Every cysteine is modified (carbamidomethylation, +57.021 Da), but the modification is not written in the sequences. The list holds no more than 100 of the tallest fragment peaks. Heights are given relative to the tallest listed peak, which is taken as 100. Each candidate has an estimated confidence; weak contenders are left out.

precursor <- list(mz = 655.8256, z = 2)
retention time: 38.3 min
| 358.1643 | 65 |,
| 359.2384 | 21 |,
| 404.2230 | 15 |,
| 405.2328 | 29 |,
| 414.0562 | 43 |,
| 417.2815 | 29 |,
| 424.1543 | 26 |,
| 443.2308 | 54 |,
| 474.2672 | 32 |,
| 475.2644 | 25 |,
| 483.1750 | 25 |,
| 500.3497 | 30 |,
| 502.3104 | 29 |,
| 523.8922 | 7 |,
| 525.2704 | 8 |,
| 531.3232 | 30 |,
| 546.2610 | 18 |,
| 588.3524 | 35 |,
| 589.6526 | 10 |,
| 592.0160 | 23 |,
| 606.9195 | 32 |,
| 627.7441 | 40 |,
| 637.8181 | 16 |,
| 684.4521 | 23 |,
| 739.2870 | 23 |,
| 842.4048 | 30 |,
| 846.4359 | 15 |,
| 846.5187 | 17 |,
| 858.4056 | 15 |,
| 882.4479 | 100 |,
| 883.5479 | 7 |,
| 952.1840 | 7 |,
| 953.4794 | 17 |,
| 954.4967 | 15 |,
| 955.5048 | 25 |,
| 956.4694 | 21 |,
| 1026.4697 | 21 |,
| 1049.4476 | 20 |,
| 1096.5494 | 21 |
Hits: {"DELAYMLATQR": "99%"}
Calculated mass: 1309.6336 Da
Matched intensity: 26%
Bond coverage: 5 of 10
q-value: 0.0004
Protein match: Vitamin B12-dependent ribonucleotide reductase (BruAb1_1048, Q57D87)
Species: Brucella abortus
Peak identities:
| m/z | ion |
|---|---|
| 358.1643 | b3 |
| 404.2230 | y3 |
| 475.2644 | y4 |
| 525.2704 | y9-17^2+ |
| 588.3524 | y5 |
| 882.4479 | y7 |
| 953.4794 | y8 |

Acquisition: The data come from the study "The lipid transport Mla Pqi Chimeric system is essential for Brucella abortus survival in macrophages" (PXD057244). Organism(s): Brucella abortus. Sample details: material: cell lysate; extract: Strep-tag affinity pull-down of MpcA (MagStrep XT beads). The enzyme used for digestion was trypsin. The mass spectrometer used for acquisition was timsTOF Pro.